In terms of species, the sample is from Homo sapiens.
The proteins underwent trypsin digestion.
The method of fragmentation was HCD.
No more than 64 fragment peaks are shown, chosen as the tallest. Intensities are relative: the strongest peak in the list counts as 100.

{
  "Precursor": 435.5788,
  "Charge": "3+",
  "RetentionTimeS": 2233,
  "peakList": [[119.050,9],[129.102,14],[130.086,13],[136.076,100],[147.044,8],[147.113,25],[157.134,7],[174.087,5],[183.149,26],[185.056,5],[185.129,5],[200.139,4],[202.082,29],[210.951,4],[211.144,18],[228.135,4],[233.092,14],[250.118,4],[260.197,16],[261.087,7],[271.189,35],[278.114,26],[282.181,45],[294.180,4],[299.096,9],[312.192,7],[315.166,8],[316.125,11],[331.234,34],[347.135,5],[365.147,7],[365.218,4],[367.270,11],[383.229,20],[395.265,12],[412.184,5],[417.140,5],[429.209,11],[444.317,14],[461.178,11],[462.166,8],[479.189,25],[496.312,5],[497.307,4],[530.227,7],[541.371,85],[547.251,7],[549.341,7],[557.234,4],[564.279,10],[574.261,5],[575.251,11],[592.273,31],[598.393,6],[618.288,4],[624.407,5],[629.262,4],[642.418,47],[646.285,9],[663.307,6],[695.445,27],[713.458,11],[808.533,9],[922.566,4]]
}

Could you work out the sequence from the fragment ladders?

The precursor ion at m/z 435.5788 carries charge 3+, so its neutral mass is 1303.715 Da.

The y series is read from the C-terminus and starts from water plus a proton (19.018):
y1 147.113: +128.095 = K
y2 260.197: +113.084 = L/I
y3 331.234: +71.037 = A
y4 444.317: +113.083 = L/I
y5 541.371: +97.054 = P
y6 642.418: +101.047 = T
y7 713.458: +71.040 = A
Remainder from the last y ion to MH+: 591.26 = an unassigned stretch

The b series goes from the N-terminus, and its starting value is a proton (1.007):
b2 278.114: +277.107 = a gap consistent with N + Y
b3 365.147: +87.033 = S
b4 479.189: +114.042 = N
b5 592.273: +113.084 = L/I
b6 663.307: +71.034 = A

These singly charged ions give only part of the sequence: {277.107}SNLATPLALK. L = Leu or Ile.

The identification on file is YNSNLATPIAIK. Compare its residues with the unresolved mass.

277.107 Da is YN, whose residues add up to 277.106.
Total: 1303.714 Da calculated, 1303.715 Da from the precursor.

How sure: confident, 99%
Peaks accounted for: {"y1": 147.113, "y2": 260.197, "y3": 331.234, "y4": 444.317, "y5": 541.371, "y5++": 271.189, "y6": 642.418, "y7": 713.458, "b2": 278.114, "b3": 365.147, "b4": 479.189, "b5": 592.273, "b6": 663.307, "y1-H2O": 129.102, "y1-NH3": 130.086, "y6-H2O": 624.407, "y7-H2O": 695.445, "y8-H2O": 808.533, "y9-H2O": 922.566, "b2-NH3": 261.087, "b3-H2O": 347.135, "b4-H2O": 461.178, "b4-NH3": 462.166, "b5-H2O": 574.261, "b5-NH3": 575.251, "b6-NH3": 646.285, "a2": 250.118, "a5": 564.279, "internal LA-CO": 157.134, "internal NS-CO": 174.087, "internal PI-CO": 183.149, "internal LA": 185.129, "internal NL-CO": 200.139, "internal NS": 202.082, "internal PI": 211.144, "internal NL": 228.135, "internal PIA": 282.181, "internal TPI-H2O": 294.180, "internal TPI": 312.192, "internal SNL": 315.166, "internal NSN": 316.125, "internal LATP": 383.229, "internal PIAI": 395.265, "internal NSNL": 429.209, "Imm-Y": 136.076}